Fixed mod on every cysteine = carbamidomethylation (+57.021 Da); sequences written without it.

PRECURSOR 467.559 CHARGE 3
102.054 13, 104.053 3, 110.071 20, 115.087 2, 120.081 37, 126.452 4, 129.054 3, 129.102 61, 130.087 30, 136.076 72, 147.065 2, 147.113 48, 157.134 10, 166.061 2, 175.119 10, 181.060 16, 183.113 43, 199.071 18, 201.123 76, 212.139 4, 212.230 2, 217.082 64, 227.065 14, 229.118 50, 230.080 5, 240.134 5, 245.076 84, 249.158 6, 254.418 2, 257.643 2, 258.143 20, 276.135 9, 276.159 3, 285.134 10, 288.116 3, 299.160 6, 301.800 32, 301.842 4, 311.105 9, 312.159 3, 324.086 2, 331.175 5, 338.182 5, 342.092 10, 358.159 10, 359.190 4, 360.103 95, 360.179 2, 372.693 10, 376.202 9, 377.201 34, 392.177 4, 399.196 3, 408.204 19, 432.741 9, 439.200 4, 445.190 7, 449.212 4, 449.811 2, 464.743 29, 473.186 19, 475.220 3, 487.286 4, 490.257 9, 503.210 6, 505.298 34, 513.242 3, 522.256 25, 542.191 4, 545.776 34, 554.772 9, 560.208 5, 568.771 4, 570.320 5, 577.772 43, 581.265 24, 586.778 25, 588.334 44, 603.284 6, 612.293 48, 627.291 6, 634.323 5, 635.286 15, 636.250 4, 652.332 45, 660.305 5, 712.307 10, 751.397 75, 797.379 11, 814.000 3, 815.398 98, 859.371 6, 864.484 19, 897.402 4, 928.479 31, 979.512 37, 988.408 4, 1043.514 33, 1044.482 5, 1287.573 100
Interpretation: VEEDLPQAGWEK
Assignment confidence: very likely, 95%
Mods: none
Calculated monoisotopic mass: 1399.6620 Da
Intensity explained: 34%
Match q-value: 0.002
From protein: Dolichyldiphosphatase (SMACR_02576, A0A8S8ZVQ7)
Position in protein: 252-263
Taxon: Sordaria macrospora
Measured neutral mass: 1399.655 Da
Peptide ends: one end was not made by the enzyme
Order taken from the database: V1-E2, P6-W10
Explained peaks: 815.40 y7+ | 201.12 a2+ | 129.10 y1-H2O+ | 229.12 b2+ | 147.11 y1+ | 577.77 y10-H2O++ | 1043.51 y9+ | 928.48 y8+ | 130.09 y1-NH3+ | 464.74 y8++ | 522.26 y9++ | 586.78 y10++ | 258.14 y2-H2O+ | 408.20 y7++ | 473.19 b4+ | 102.05 Imm-E | 797.38 y7-H2O+ | 358.16 b3+ | 445.19 a4+ | 399.20 y7-H2O++ | 276.16 y2+

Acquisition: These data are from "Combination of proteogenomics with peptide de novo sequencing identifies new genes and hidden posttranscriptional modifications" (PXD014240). The biological material was derived from Sordaria macrospora. Sample conditions: strain: R19027 (wild type); genotype: wild type; genome: PRJNA391581; material: mycelium; time: 7 days; medium: BMM liquid medium; method: trypsin digestion, pH 8. Cleavage enzyme: trypsin.